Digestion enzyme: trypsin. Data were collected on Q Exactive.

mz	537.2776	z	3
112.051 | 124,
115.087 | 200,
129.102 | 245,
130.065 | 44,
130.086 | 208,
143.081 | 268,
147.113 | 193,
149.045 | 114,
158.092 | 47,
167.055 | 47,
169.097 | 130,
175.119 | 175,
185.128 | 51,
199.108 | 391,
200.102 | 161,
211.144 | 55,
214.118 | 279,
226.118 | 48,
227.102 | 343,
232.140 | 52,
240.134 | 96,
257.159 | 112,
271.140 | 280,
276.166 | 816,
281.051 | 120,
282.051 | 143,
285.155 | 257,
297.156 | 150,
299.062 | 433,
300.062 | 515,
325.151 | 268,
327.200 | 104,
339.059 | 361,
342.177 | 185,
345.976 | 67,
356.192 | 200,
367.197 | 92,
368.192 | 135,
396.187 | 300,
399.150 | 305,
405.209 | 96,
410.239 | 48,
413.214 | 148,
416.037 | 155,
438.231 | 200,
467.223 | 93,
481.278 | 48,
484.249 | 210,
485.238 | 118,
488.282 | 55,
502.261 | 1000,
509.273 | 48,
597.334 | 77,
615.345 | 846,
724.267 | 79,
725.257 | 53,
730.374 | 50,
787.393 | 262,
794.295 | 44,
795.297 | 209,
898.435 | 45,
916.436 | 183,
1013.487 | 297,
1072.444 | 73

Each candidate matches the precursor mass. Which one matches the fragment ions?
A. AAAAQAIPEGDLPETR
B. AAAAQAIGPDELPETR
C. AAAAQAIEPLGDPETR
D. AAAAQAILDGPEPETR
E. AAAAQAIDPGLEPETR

Option: A; peptide: AAAAQAIPEGDLPETR.

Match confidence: secure, 99%
Explained peaks: a(2) at 115.087, b(2) at 143.081, y(1)-NH3 at 158.092, y(1) at 175.119, internal AI at 185.128, internal PE-CO at 199.108, internal AQ at 200.102, internal IP at 211.144, b(3) at 214.118, internal PE at 227.102, a(4) at 257.159, internal AAQ at 271.140, y(2) at 276.166, b(4) at 285.155, internal AAAQ at 342.177, b(5)-NH3 at 396.187, internal PEGD at 399.150, y(3) at 405.209, internal QAIP at 410.239, b(5) at 413.214, b(6)-NH3 at 467.223, b(6) at 484.249, y(4)-NH3 at 485.238, y(4) at 502.261, b(7) at 597.334, y(5) at 615.345, y(6) at 730.374, y(7) at 787.393, y(8) at 916.436, y(9) at 1013.487